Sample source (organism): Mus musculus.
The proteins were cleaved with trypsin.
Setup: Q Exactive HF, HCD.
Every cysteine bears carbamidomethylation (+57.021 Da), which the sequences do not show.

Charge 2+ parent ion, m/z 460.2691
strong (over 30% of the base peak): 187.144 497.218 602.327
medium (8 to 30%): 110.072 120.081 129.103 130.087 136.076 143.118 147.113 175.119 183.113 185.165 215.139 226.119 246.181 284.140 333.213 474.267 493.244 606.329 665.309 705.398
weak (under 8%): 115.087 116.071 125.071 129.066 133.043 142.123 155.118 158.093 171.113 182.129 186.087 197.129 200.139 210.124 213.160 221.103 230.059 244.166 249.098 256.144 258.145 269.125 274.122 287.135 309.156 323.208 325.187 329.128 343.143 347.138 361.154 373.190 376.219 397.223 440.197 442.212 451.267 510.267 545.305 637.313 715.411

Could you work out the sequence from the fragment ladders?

A precursor at m/z 460.2691 with charge 2+ means a neutral mass of 918.524 Da.

The y ladder begins at 19.018 (water plus a proton) and is read from the C-terminus:
y1 147.113: +128.095 = K
y2 246.181: +99.068 = V
y3 333.213: +87.032 = S
y4 493.244: +160.031 = C(+57.02)
y5 606.329: +113.085 = L/I
y6 705.398: +99.069 = V
From the end of the y ladder to the whole peptide (MH+): 214.13 = possibly L/I + T

Reading, N- to C-terminus: [214.13 Da]VLCSVK (unresolved stretches are given as masses). L = Leu or Ile.

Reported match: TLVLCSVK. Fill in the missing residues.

214.13 = TL (calculated 214.132)
Whole peptide: calculated 918.521 Da, measured 918.524.

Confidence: high
Explained peaks:
147.113: y1
246.181: y2
333.213: y3
493.244: y4
606.329: y5
705.398: y6
215.139: b2
129.103: y1-H2O
130.087: y1-NH3
197.129: b2-H2O
187.144: a2
451.267: p-H2O^2
329.128: int. CSV-H2O
343.143: int. LCS-H2O
347.138: int. CSV
361.154: int. LCS
373.190: int. VLC
133.043: immonium C(cam)